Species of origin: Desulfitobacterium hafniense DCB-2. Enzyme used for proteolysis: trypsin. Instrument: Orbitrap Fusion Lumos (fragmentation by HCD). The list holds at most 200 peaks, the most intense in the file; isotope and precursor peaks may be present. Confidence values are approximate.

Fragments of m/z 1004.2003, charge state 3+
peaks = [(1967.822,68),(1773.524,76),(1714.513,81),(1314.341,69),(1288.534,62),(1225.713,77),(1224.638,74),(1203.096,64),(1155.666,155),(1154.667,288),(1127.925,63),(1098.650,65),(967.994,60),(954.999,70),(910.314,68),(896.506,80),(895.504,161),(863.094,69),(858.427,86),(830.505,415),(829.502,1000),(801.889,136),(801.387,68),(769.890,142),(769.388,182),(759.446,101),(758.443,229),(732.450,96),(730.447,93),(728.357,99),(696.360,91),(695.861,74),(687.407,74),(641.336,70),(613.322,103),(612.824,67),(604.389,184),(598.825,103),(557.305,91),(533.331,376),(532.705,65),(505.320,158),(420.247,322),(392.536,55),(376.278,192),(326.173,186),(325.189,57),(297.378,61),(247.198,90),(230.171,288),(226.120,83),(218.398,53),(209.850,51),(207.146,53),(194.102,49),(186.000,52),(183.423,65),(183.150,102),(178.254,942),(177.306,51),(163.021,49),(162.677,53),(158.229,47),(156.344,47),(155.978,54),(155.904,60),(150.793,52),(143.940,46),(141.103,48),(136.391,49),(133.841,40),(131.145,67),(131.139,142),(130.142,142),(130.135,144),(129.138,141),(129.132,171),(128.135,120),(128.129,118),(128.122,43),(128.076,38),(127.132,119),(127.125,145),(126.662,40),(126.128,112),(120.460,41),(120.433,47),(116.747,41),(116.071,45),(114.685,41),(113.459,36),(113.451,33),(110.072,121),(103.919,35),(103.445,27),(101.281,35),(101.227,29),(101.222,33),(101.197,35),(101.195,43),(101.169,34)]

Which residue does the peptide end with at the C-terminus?
Lysine (K).

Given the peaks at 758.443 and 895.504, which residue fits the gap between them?
Gap 137.061: histidine (H), residue mass 137.059.

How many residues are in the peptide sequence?
Its length is 24 residues.

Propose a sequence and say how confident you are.
[+229.1629]-W[+3.9949]LPGAHGSGQTM[+15.9949]ELAAPLDPQVEK[+229.1629] [0.90]

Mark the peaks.
376.28 (y1), 505.32 (y2), 604.39 (y3), 732.45 (y4), 829.50 (y5), 1154.67 (y8), 1225.71 (y9), 420.25 (b1), 533.33 (b2), 687.41 (b4), 758.44 (b5), 895.50 (b6), 1224.64 (b10), 612.82 (b10 2+), 801.39 (b13 2+), 728.36 (b12-NH3 2+), 730.45 (a5), 226.12 (int. PQ), 325.19 (int. PQV), 326.17 (int. PLD), 110.07 (Imm-H), 230.17 (cleaved tag), 126.13 (reporter ion), 127.13 (reporter ion), 127.13 (reporter ion), 128.12 (reporter ion), 128.13 (reporter ion), 128.14 (reporter ion), 129.13 (reporter ion), 129.14 (reporter ion), 130.14 (reporter ion), 130.14 (reporter ion), 131.14 (reporter ion), 131.15 (reporter ion), 759.45 (b5 13C), 830.51 (y5 13C), 896.51 (b6 13C), 1155.67 (y8 13C)

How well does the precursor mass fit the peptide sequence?
Error in ppm: +5.2 (calculated m/z 1004.1951).

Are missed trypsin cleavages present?
Zero missed sites.

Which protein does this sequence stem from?
LiaI-LiaF-like transmembrane region domain-containing protein (Dhaf_1234, B8G176), residues 86 to 109.